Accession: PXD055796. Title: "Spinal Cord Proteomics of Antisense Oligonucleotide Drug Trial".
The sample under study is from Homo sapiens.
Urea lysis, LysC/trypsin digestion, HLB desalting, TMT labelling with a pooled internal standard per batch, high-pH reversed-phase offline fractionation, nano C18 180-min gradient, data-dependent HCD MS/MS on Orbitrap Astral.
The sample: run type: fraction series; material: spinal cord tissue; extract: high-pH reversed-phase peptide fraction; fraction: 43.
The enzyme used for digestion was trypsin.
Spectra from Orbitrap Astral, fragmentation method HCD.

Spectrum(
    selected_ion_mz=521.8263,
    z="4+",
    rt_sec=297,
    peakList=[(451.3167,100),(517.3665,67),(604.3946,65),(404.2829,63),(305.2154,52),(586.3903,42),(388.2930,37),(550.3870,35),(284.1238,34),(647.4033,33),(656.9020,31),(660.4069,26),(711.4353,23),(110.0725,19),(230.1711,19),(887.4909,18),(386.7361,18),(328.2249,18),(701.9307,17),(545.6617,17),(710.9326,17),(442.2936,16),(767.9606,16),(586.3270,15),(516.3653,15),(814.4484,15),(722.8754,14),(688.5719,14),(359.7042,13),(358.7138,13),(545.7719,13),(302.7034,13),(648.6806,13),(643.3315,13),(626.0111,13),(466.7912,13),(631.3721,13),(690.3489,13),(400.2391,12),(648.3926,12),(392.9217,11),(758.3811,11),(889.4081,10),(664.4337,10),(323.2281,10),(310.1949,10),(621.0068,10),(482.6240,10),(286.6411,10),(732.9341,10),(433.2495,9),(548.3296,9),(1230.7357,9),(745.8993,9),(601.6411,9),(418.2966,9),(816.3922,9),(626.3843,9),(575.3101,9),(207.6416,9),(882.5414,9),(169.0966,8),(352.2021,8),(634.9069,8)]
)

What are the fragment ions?
y1+ +K[TMTpro]: 451.3167
y2+ +V: 550.3870
y3+ +N: 664.4337
y6++ +DK[TMTpro]T: 656.9020
b1+ +[TMTpro]-V: 404.2829
b2+ +L: 517.3665
b3+ +S: 604.3946
b7++: 660.4069
b8++ +T: 710.9326
b9++ +N: 767.9606
y3-NH3+: 647.4033
y6-NH3++: 648.3926
b3-H2O+: 586.3903
b8-H2O++: 701.9307
internal-PA: 169.0966
internal-PAD: 284.1238
intact tag: 305.2154
b8++ 13C: 711.4353

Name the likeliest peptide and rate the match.
[TMTpro]-VLSPADK[TMTpro]TNVK[TMTpro] [99%]

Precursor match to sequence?
The expected m/z is 521.8278, making the error -3.0 ppm.